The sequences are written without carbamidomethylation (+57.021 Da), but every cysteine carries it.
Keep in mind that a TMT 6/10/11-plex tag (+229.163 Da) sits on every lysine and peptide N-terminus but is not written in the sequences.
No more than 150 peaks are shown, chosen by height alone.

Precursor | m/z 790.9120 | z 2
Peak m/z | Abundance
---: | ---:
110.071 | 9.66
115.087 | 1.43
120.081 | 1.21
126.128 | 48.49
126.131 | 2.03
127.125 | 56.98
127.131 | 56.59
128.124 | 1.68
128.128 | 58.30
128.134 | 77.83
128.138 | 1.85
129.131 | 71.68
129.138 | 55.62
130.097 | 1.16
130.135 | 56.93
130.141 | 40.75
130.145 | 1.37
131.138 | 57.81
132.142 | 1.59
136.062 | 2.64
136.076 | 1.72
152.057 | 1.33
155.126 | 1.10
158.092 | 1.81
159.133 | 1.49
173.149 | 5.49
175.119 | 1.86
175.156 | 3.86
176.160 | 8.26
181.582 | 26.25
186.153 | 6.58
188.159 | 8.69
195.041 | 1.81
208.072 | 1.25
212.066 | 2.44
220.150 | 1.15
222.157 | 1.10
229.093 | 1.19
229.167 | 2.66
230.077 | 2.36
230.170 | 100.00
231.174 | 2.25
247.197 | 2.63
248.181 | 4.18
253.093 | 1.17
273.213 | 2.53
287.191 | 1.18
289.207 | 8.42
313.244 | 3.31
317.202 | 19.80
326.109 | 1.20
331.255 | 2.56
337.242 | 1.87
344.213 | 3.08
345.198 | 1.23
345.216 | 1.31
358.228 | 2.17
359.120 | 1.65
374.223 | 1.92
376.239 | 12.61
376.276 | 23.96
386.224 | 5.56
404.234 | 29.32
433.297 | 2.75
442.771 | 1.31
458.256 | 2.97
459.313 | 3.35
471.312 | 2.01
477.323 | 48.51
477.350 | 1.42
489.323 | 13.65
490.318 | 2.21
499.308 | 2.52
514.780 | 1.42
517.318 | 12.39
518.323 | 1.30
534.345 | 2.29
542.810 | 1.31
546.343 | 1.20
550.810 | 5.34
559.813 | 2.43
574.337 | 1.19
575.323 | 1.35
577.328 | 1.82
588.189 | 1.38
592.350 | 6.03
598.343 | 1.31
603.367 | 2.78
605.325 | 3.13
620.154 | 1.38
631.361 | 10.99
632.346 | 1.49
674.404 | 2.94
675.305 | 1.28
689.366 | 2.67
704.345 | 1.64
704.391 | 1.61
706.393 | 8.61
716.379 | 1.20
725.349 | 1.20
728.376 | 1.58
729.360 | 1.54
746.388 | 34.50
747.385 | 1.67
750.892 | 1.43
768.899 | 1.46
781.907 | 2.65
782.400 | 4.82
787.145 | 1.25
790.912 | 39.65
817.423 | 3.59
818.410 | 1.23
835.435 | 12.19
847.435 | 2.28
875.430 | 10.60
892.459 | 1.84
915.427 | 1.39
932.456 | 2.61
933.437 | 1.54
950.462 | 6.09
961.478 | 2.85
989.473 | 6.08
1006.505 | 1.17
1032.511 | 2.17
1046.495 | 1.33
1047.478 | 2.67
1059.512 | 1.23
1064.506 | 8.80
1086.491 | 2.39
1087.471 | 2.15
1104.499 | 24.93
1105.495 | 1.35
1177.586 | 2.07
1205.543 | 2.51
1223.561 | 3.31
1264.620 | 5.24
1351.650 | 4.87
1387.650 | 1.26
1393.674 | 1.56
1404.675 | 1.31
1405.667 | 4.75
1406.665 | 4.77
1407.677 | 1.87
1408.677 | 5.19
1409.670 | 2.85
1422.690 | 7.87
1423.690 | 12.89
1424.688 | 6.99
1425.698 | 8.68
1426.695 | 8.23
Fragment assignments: 376.276 (y1); 477.323 (y2); 592.350 (y3); 706.393 (y4); 835.435 (y5); 950.462 (y6); 1064.506 (y7); 1177.586 (y8); 1264.620 (y9); 317.202 (b1); 404.234 (b2); 517.318 (b3); 631.361 (b4); 746.388 (b5); 875.430 (b6); 989.473 (b7); 1104.499 (b8); 1205.543 (b9); 459.313 (y2-H2O); 574.337 (y3-H2O); 575.323 (y3-NH3); 689.366 (y4-NH3); 817.423 (y5-H2O); 818.410 (y5-NH3); 932.456 (y6-H2O); 933.437 (y6-NH3); 1046.495 (y7-H2O); 1047.478 (y7-NH3); 386.224 (b2-H2O); 499.308 (b3-H2O); 728.376 (b5-H2O); 729.360 (b5-NH3); 1086.491 (b8-H2O); 1087.471 (b8-NH3); 289.207 (a1); 376.239 (a2); 489.323 (a3); 603.367 (a4); 847.435 (a6); 961.478 (a7); 781.907 (precursor-H2O++); 782.400 (precursor-NH3++); 790.912 (precursor++); 230.077 (internal ND); 359.120 (internal NDE); 230.170 (tag ion); 126.128 (reporter); 126.131 (reporter); 127.125 (reporter); 127.131 (reporter); 128.124 (reporter); 128.128 (reporter); 128.134 (reporter); 128.138 (reporter); 129.131 (reporter); 129.138 (reporter); 130.135 (reporter); 130.141 (reporter); 130.145 (reporter); 131.138 (reporter); 132.142 (reporter isotope); 231.174 (tag ion isotope); 518.323 (b3 isotope); 747.385 (b5 isotope); 1105.495 (b8 isotope)
Peptide: SSINDENDTK (confidence 0.99)
Modifications: only the fixed ones; Formula: C59[13C]8H111N15[15N]2O26; Error: -0.0 ppm; Cleavages seen: 9 of 9; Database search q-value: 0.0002; Order taken from the database: none

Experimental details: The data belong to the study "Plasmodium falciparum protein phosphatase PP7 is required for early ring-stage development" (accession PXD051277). Species: Plasmodium falciparum 3D7. The proteins were cleaved with trypsin. Setup: Orbitrap Eclipse, HCD.